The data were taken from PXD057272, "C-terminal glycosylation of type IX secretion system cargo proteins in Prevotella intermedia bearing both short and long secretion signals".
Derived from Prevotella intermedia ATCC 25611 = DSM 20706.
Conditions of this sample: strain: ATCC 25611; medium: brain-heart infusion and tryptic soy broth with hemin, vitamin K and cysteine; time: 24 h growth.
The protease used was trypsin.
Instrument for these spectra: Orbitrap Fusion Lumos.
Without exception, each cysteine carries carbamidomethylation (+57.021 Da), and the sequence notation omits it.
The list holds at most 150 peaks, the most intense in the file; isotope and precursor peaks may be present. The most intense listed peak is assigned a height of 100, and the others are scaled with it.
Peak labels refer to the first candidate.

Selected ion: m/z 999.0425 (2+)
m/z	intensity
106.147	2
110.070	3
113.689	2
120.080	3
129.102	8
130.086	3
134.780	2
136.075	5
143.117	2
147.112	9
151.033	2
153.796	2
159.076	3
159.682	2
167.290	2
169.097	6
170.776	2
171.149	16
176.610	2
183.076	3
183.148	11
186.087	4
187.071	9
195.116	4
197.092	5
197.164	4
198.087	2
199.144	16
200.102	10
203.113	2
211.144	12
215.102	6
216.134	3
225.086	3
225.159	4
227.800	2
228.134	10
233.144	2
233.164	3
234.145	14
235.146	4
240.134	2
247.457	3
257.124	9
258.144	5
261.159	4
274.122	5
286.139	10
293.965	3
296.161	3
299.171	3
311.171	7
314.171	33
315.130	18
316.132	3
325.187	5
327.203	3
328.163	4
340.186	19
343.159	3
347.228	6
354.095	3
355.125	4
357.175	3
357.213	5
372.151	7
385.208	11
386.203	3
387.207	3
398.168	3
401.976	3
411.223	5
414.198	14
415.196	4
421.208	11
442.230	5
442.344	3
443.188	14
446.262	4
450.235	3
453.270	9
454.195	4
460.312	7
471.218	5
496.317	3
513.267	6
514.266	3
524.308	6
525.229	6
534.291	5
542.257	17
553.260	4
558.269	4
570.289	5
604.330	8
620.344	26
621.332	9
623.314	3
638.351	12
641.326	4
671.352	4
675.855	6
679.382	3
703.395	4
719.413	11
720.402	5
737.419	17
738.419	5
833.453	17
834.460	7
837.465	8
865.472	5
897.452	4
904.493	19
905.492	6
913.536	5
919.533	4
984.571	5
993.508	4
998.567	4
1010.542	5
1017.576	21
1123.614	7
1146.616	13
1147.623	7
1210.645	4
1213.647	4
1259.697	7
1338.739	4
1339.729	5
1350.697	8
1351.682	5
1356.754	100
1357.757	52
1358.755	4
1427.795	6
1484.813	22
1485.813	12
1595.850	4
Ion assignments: 147.11 y1 +K; 234.15 y2 +S; 347.23 y3 +L; 460.31 y4 +L; 620.34 y5 +C; 719.41 y6 +V; 833.45 y7 +N; 904.49 y8 +A; 1017.58 y9 +L; 1146.62 y10 +E; 1259.70 y11 +L; 1356.75 y12 +P; 1427.80 y13 +A; 1484.81 y14 +G; 199.14 b2 +VV; 314.17 b3 +D; 385.21 b4 +A; 513.27 b5 +Q; 570.29 b6 +G; 641.33 b7 +A; 129.10 y1-18; 130.09 y1-17; 216.13 y2-18; 1338.74 y12-18; 1339.73 y12-17; 1595.85 y15-17; 296.16 b3-18; 553.26 b6-17; 623.31 b7-18; 171.15 a2; 357.21 a4; 159.08 internal DA-28; 169.10 internal AP; 183.15 internal PL-28; 186.09 internal QG; 187.07 internal DA; 200.10 internal AQ; 211.14 internal PL; 215.10 internal VD; 257.12 internal AQG; 274.12 internal CL; 286.14 internal VDA; 299.17 internal LAN; 315.13 internal DAQ; 328.16 internal AQGA; 340.19 internal PLE; 372.15 internal DAQG; 387.21 internal CLL; 411.22 internal APLE; 414.20 internal VDAQ; 453.27 internal PLEL; 524.31 internal PLELA; 638.35 internal PLELAN; 235.15 y2 13C; 316.13 internal DAQ 13C; 514.27 b5 13C; 834.46 y7 13C; 905.49 y8 13C; 1147.62 y10 13C; 1357.76 y12 13C; 1358.76 y12 13C2; 1485.81 y14 13C
Best match: VVDAQGAPLELANVCLLSK
Confidence: 99%
Close rivals: none close
Mods: only the fixed ones
Formula: C87H149N23O28S
Calculated monoisotopic mass: 1996.0663 Da
Matched intensity: 67%
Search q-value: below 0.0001
Order not fixed by the main ion series: none